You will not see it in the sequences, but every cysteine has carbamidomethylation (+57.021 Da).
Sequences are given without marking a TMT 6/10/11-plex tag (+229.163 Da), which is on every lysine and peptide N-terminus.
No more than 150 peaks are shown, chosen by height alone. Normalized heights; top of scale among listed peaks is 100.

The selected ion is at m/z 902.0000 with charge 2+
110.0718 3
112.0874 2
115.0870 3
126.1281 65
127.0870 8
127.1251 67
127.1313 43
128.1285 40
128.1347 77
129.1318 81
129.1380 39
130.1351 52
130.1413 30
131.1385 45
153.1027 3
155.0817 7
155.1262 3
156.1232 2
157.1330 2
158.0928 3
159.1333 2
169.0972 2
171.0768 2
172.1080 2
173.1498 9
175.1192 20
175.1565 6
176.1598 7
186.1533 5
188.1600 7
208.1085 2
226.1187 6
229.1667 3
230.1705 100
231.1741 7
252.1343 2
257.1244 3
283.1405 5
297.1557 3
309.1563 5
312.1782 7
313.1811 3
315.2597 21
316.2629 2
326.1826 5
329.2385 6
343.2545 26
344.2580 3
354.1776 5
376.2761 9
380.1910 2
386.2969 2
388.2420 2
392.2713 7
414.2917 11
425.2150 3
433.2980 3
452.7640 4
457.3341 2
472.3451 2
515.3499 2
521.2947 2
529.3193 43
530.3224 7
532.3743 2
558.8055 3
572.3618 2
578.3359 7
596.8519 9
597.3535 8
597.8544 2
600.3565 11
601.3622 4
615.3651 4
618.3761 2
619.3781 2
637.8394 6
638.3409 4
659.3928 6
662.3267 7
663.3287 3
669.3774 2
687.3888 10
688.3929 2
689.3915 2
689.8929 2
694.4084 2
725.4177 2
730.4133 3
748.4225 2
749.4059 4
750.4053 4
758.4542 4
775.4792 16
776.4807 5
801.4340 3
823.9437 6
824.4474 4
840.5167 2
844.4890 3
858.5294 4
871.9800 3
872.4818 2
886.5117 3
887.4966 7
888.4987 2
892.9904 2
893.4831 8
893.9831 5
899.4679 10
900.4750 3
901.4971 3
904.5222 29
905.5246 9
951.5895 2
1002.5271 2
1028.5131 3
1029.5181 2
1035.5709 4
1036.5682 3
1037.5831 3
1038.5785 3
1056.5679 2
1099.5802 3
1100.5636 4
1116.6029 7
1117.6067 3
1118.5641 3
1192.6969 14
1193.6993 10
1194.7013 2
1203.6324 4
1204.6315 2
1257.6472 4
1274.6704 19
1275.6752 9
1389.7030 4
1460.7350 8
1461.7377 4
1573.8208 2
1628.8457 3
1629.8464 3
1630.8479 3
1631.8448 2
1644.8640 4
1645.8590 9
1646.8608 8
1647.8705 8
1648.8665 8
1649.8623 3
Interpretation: IADASPDEGWKR, probability 99%
Mods: only the fixed ones
Chemical formula: C74[13C]8H129N19[15N]2O24
Calculated monoisotopic mass: 1801.9728 Da
Error: +7.0 ppm
Bond coverage: 9 of 11
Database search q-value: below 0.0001
Source protein: Titin (Ttn, A2ASS6)
Precursor neutral mass: 1801.985 Da
Residues whose order the peaks leave open: P6-D7, G9-W10
Interpreted peaks:
mz,ion
230.1705,cleaved tag
129.1318,tag reporter
128.1347,tag reporter
127.1251,tag reporter
126.1281,tag reporter
130.1351,tag reporter
131.1385,tag reporter
529.3193,b3
127.1313,tag reporter
128.1285,tag reporter
129.1380,tag reporter
130.1413,tag reporter
904.5222,y5
343.2545,b1
315.2597,a1
175.1192,y1
1274.6704,y9
775.4792,y4
600.3565,b4
414.2917,b2
899.4679,b7
687.3888,b5
1275.6752,y9 iso1
905.5246,y5 iso1
1460.7350,y11
893.4831,precursor-NH3^2
530.3224,b3 iso1
887.4966,y5-NH3
231.1741,cleaved tag iso1
1116.6029,y7
659.3928,a5
637.8394,y9^2
893.9831,precursor-NH3^2 iso1
776.4807,y4 iso1
1203.6324,y8
638.3409,y9^2 iso1
758.4542,y4-NH3
1461.7377,y11 iso1
1389.7030,y10
601.3622,b4 iso1
1257.6472,y9-NH3
886.5117,y5-H2O
1117.6067,y7 iso1
344.2580,b1 iso1
900.4750,b7 iso1
1028.5131,b8
158.0928,y1-NH3
730.4133,EGWK internal
558.8055,y7^2
1099.5802,y7-NH3
688.3929,b5 iso1
1002.5271,y6-NH3
892.9904,precursor-H2O^2
386.2969,a2
689.3915,b5 iso2
112.0874,imm(R-NH3)
532.3743,y2
888.4987,y5-NH3 iso1
572.3618,a4
316.2629,a1 iso1
1029.5181,b8 iso1
1204.6315,y8 iso1
669.3774,b5-H2O
515.3499,y2-NH3

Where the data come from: The biological source of the sample is Mus musculus. Proteins were digested with trypsin. Data were collected on Q Exactive HF.